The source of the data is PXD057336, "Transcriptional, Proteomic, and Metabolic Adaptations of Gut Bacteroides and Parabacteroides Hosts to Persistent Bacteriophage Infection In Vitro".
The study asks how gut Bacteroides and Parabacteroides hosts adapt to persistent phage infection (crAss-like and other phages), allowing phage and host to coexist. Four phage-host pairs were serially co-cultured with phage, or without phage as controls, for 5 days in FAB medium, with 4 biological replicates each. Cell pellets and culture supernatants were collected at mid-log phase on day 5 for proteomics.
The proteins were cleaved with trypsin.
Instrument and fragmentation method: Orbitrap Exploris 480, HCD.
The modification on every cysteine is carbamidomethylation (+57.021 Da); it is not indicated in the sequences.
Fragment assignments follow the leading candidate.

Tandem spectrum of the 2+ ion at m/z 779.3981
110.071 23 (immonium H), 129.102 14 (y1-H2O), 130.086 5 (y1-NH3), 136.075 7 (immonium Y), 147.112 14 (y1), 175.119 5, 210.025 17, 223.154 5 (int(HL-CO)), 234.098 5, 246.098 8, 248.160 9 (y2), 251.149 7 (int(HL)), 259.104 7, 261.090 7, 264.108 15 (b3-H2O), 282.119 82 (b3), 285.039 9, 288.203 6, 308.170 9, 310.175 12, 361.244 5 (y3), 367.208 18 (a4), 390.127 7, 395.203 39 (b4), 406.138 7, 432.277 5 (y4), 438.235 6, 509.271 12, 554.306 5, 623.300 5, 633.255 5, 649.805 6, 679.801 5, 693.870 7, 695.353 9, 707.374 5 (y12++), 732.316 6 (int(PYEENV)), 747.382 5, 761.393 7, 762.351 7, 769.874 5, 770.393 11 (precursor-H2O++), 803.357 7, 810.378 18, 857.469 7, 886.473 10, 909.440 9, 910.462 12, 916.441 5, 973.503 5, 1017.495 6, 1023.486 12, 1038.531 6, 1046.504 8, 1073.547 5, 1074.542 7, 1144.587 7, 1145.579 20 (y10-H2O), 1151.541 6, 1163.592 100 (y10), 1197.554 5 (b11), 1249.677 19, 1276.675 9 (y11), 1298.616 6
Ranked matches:
  GSHLPYEENVALTK: confident
Molecular formula: C69H108N18O23 | Calculated mass: 1556.7835 Da | Error: -1.2 ppm | Backbone bonds with an ion: 7 of 13 | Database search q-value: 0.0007 | Neutral mass: 1556.782 Da | Peptide ends: one end was not made by the enzyme